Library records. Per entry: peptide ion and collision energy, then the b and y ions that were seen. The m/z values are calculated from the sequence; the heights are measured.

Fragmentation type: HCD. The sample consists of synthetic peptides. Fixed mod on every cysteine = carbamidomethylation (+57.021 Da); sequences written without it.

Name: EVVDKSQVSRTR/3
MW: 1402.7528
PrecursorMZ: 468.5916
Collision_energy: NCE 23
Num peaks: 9
175.119 13 y1
229.118 142 b2
328.187 15 b3
417.233 69 y7²⁺
443.214 25 b4
481.281 195 y8²⁺
538.794 355 y9²⁺
588.328 999 y10²⁺
637.862 29 y11²⁺

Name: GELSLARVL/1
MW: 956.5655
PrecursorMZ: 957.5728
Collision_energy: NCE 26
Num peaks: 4
571.309 71 b6
727.410 414 b7
771.509 999 y7
826.478 366 b8

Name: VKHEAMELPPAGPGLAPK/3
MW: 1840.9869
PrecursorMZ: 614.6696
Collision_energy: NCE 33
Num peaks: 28
147.113 62 y1
228.171 13 b2
244.166 203 y2
291.684 14 y6²⁺
315.203 46 y3
348.679 7 b6²⁺
355.713 5 y8²⁺
365.230 10 b3
404.240 208 y9²⁺
413.200 62 b7²⁺
452.766 999 y10²⁺
469.742 91 b8²⁺
485.308 11 y5
494.272 33 b4
518.268 76 b9²⁺
565.309 59 b5
566.795 19 b10²⁺
582.361 69 y6
602.313 9 b11²⁺
639.382 125 y7
696.350 39 b6
710.420 112 y8
764.403 12 b15²⁺
807.472 474 y9
825.392 109 b7
904.525 237 y10
938.476 203 b8
1035.529 8 b9

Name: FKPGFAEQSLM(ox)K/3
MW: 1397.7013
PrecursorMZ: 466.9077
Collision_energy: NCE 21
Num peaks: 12
147.113 368 y1
276.171 411 b2
324.679 72 b6²⁺
389.200 210 b7²⁺
453.229 111 b8²⁺
494.264 450 y4
562.276 999 y10²⁺
622.323 468 y5
626.805 140 b11²⁺
648.350 174 b6
751.365 164 y6
777.393 145 b7

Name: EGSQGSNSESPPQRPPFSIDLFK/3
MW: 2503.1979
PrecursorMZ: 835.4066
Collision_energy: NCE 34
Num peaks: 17
147.113 566 y1
187.071 144 b2
294.181 778 y2
407.265 365 y3
522.292 240 y4
722.408 57 y6
722.901 245 y12²⁺
771.427 999 y13²⁺
814.943 411 y14²⁺
879.465 124 y15²⁺
922.981 296 y16²⁺
980.002 149 y17²⁺
1023.518 169 y18²⁺
1052.029 230 y19²⁺
1063.582 267 y9
1444.795 128 y12
1541.848 131 y13

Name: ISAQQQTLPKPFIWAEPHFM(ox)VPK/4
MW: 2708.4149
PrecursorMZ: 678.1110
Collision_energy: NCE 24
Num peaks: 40
147.113 12 y1
201.123 361 b2
244.166 83 y2
272.160 18 b3
343.234 10 y3
387.702 9 y6²⁺
400.219 58 b4
436.228 263 y7²⁺
490.269 10 y4
500.750 15 y8²⁺
528.278 21 b5
536.268 31 y9²⁺
538.943 26 y13³⁺
613.992 83 y15³⁺
629.308 70 y10²⁺
637.338 29 y5
651.687 54 y16³⁺
656.336 14 b6
685.369 105 y17³⁺
685.850 13 y11²⁺
728.055 121 y18³⁺
757.384 43 b7
759.384 25 y12²⁺
770.742 293 y19³⁺
774.397 27 y6
807.911 89 y13²⁺
813.428 245 y20³⁺
822.759 29 b21³⁺
837.107 770 y21³⁺
866.118 999 y22³⁺
870.468 66 b8
871.449 156 y7
919.994 18 b16²⁺
920.484 180 y15²⁺
977.026 25 y16²⁺
1000.492 36 y8
1027.550 32 y17²⁺
1071.529 33 y9
1091.579 32 y18²⁺
1257.609 14 y10

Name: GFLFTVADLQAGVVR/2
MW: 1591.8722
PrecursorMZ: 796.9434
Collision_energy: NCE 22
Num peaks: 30
175.119 76 y1
205.097 75 b2
274.187 119 y2
318.181 337 b3
373.256 53 y3
430.277 169 y4
465.250 100 b4
501.314 225 y5
514.298 12 y10²⁺
564.822 21 y11²⁺
566.297 154 b5
629.373 190 y6
638.356 173 y12²⁺
665.366 194 b6
694.898 58 y13²⁺
736.403 75 b7
742.457 102 y7
851.430 55 b8
857.484 479 y8
928.521 999 y9
964.514 79 b9
1027.589 364 y10
1092.572 47 b10
1128.637 486 y11
1163.609 59 b11
1220.631 17 b12
1275.706 198 y12
1319.699 25 b13
1388.790 13 y13
1418.768 20 b14

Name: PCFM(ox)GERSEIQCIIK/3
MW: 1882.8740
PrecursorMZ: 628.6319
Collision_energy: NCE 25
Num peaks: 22
147.113 184 y1
258.091 266 b2
260.197 119 y2
405.159 42 b3
447.683 41 b7²⁺
452.252 156 y7²⁺
533.312 13 y4
552.195 21 b4
555.721 64 b9²⁺
612.263 53 b10²⁺
661.370 17 y5
666.851 130 y11²⁺
676.292 144 b11²⁺
740.368 128 y12²⁺
756.307 349 b12²⁺
774.454 43 y6
812.849 237 b13²⁺
813.903 983 y13²⁺
869.391 67 b14²⁺
893.918 999 y14²⁺
903.497 17 y7
990.529 18 y8

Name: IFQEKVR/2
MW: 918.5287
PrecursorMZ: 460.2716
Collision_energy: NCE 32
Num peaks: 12
175.119 123 y1
261.160 115 b2
274.187 64 y2
330.195 78 y5²⁺
389.218 26 b3
402.282 175 y3
403.730 671 y6²⁺
518.261 8 b4
531.325 436 y4
659.383 999 y5
745.424 8 b6
806.452 505 y6